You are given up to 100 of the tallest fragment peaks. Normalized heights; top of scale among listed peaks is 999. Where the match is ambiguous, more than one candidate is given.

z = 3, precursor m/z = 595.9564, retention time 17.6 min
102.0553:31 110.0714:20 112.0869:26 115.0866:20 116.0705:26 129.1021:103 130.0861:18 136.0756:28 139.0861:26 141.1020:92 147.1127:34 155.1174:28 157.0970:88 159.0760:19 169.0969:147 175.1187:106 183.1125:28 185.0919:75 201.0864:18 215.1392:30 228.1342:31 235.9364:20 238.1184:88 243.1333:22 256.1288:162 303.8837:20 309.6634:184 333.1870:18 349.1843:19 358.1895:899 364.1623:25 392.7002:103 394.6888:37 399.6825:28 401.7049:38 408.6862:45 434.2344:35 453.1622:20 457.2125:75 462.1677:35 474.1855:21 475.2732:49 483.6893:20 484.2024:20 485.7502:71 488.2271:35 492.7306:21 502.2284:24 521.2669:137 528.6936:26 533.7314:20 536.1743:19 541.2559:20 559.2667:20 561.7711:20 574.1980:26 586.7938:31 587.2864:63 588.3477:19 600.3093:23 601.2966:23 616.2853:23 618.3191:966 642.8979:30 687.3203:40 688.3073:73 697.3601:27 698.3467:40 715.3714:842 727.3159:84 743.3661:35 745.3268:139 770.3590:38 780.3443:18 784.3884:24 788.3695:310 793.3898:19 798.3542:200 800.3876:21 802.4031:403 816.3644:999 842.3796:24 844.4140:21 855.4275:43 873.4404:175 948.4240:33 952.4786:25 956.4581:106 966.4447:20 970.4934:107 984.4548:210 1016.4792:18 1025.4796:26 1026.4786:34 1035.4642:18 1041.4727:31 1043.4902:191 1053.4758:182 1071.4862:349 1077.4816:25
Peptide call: EAMRAEGAPASPPSTGTR 99%
Chemical formula: C72H120N24O27S; Intensity explained: 86%; Bond coverage: 14 of 17; From protein: Obscurin (OBSCN, Q5VST9); Position in protein: 228-245; Taxon: Homo sapiens
Peaks accounted for:
ion	m/z
a1	102.0553
imm(R-NH3)	112.0869
internal-AP-CO	141.1020
internal-SP-CO	157.0970
internal-AS	159.0760
internal-AP	169.0969
y1	175.1187
internal-SP	185.0919
b2	201.0864
internal-PAS-H2O	238.1184
internal-PAS	256.1288
y6++	309.6634
y3	333.1870
y7-H2O++	349.1843
y7++	358.1895
b7-H2O++	364.1623
y8-H2O++	392.7002
b8-H2O++	399.6825
y8++	401.7049
b8++	408.6862
y4	434.2344
b9++	457.2125
y10++	485.7502
b4	488.2271
b10++	492.7306
y5	521.2669
b5-H2O	541.2559
b5	559.2667
y6-H2O	600.3093
y6-NH3	601.2966
y6	618.3191
b6	688.3073
y7-H2O	697.3601
y7-NH3	698.3467
y7	715.3714
b7-H2O	727.3159
b7	745.3268
y8-H2O	784.3884
a8	788.3695
y16++	793.3898
b8-H2O	798.3542
y8	802.4031
b8	816.3644
y9-H2O	855.4275
y9	873.4404
y10-H2O	952.4786
a10	956.4581
b10-H2O	966.4447
y10	970.4934
b10	984.4548
a11	1043.4902
b11-H2O	1053.4758
b11	1071.4862

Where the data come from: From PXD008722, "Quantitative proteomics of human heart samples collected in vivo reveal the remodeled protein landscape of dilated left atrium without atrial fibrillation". Organism of origin: Homo sapiens. Digestion enzyme: trypsin. The mass spectrometer used was Q Exactive, with HCD as the fragmentation method.